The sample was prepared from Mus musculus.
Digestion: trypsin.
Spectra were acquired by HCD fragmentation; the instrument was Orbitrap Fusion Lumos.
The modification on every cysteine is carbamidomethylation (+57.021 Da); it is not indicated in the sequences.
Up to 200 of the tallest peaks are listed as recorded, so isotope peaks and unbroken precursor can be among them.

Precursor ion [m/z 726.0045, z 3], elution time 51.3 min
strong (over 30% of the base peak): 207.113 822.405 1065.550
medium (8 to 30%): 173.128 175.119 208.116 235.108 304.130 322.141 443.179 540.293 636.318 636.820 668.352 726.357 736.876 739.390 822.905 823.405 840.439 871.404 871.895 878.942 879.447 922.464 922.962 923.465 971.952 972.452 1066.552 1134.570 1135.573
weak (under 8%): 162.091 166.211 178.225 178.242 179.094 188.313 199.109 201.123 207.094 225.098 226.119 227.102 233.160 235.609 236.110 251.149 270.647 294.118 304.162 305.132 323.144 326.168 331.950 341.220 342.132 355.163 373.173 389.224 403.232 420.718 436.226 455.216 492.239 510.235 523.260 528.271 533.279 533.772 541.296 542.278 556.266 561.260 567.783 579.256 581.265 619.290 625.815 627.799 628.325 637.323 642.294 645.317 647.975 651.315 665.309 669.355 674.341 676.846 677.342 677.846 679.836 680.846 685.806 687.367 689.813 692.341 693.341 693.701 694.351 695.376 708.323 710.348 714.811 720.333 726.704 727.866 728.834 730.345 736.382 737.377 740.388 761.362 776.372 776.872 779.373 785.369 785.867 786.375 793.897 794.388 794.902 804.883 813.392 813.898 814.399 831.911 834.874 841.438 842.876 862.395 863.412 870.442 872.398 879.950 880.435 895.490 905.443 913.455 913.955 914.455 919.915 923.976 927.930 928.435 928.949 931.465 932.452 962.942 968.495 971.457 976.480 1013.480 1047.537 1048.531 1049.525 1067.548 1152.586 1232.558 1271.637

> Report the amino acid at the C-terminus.
The residue is arginine (R).

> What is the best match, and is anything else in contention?
1. SFSLGDLSHS[Phospho]PQTAQHVER	90%

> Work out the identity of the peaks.
y1 (175.119) | y2 (304.162) | y3 (403.232) | y4 (540.293) | y4^2 (270.647) | y5 (668.352) | y6 (739.390) | y7 (840.439) | y7^2 (420.718) | y8 (968.495) | y9 (1065.550) | y9^2 (533.279) | y10 (1232.558) | y12^2 (728.834) | y13^2 (785.369) | y14^2 (842.876) | y15^2 (871.404) | y16^2 (927.930) | y17^2 (971.457) | b2 (235.108) | b3 (322.141) | y4-NH3 (523.260) | y5-NH3 (651.315) | y5-NH3^2 (326.168) | y9-H2O (1047.537) | y10-H3PO4 (1134.570) | y10-H3PO4^2 (567.783) | y11-H3PO4 (1271.637) | y11-H3PO4^2 (636.318) | y12-H3PO4^2 (679.836) | y13-H3PO4^2 (736.382) | y13-H2O^2 (776.372) | y14-H3PO4^2 (793.897) | y15-H3PO4^2 (822.405) | y15-H2O^2 (862.395) | y16-H3PO4^2 (878.942) | y17-H3PO4^2 (922.464) | y17-NH3^2 (962.942) | b3-H2O (304.130) | b10-H3PO4 (1013.480) | a2 (207.113) | prec-NH3^3 (720.333) | int(SL-CO) (173.128) | int(SL) (201.123) | int(SH) (225.098) | int(PQ) (226.119) | int(SLGD) (373.173) | a2 isotope (208.116) | b2 isotope (236.110) | b3-H2O isotope (305.132) | b3 isotope (323.144) | y4 isotope (541.296) | y11-H3PO4^2 isotope (636.820) | y11-H3PO4^2 2nd isotope (637.323) | y5 isotope (669.355) | y6 isotope (740.388) | y13-H2O^2 isotope (776.872) | y13^2 isotope (785.867) | y13^2 2nd isotope (786.375) | y15-H3PO4^2 isotope (822.905) | y15-H3PO4^2 2nd isotope (823.405) | y7 isotope (841.438) | y16-H3PO4^2 isotope (879.447) | y16-H3PO4^2 2nd isotope (879.950) | y17-H3PO4^2 isotope (922.962) | y17-H3PO4^2 2nd isotope (923.465) | y17^2 isotope (971.952) | y17^2 2nd isotope (972.452) | y9-H2O isotope (1048.531) | y9-H2O 2nd isotope (1049.525) | y9 isotope (1066.552) | y9 2nd isotope (1067.548) | y10-H3PO4 isotope (1135.573)

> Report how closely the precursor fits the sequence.
Calc. m/z 725.9988, error +7.8 ppm.

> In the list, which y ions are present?
y1, y2, y3, y4, y5, y6, y7, y8, y9, y10, y12, y13, y14, y15, y16 and y17.

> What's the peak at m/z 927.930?
For m/z 927.930, the assignment is y16^2: the last 16 residues (LGDLSHSPQTAQHVER), charge 2+.

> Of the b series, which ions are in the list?
b2 and b3.